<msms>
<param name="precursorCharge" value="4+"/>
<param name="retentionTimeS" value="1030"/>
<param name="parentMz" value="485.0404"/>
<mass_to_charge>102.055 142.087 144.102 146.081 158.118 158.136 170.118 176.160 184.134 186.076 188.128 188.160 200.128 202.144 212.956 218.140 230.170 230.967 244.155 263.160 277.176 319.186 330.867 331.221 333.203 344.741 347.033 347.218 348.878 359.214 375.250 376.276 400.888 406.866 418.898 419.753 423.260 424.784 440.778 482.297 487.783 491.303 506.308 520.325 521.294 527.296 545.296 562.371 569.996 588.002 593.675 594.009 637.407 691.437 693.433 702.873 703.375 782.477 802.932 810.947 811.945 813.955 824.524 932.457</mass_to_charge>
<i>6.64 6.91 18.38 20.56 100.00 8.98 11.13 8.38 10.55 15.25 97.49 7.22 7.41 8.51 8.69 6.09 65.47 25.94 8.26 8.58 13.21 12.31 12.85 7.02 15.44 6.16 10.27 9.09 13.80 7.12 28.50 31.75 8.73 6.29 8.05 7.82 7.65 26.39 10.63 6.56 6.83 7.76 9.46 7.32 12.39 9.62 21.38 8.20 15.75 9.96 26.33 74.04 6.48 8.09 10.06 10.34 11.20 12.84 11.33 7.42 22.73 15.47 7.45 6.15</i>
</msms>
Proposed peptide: [TMT6plex]-EK[TMT6plex]EEDK[TMT6plex]DK[TMT6plex]
Conf.: fairly high
Modified residues: a TMT 6/10/11-plex tag on the N-terminus, a TMT 6/10/11-plex tag on K2, a TMT 6/10/11-plex tag on K6 and a TMT 6/10/11-plex tag on K8 | Formula: C73[13C]16H149N15[15N]4O27 | Monoisotopic mass: 1936.1288 Da | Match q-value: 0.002
Peak labels: Imm-E = 102.055 | tag ion = 230.170 | a1 = 331.221 | b1 = 359.214 | y1 = 376.276 | b3^2 = 423.260 | y3^2 = 424.784 | y4^2 = 482.297 | b4^2 = 487.783 | y2 = 491.303 | b7^3 = 521.294 | b5^2 = 545.296

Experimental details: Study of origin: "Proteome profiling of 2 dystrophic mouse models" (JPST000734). Taxon: Mus musculus. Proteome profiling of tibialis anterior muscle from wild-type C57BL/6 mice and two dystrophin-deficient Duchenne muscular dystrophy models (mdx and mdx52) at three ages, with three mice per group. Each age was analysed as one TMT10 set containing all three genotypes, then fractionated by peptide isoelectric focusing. Recorded for this sample: strain: C57BL/6 background; material: tibialis anterior muscle; health: mixed: healthy and Duchenne muscular dystrophy models; time: 16 weeks of age; multiplexed genotypes: wild type, mdx, mdx52 (3 mice each); fraction: IEF fraction 55. enzyme=trypsin. Fragmentation was carried out by HCD, with Q Exactive as the instrument.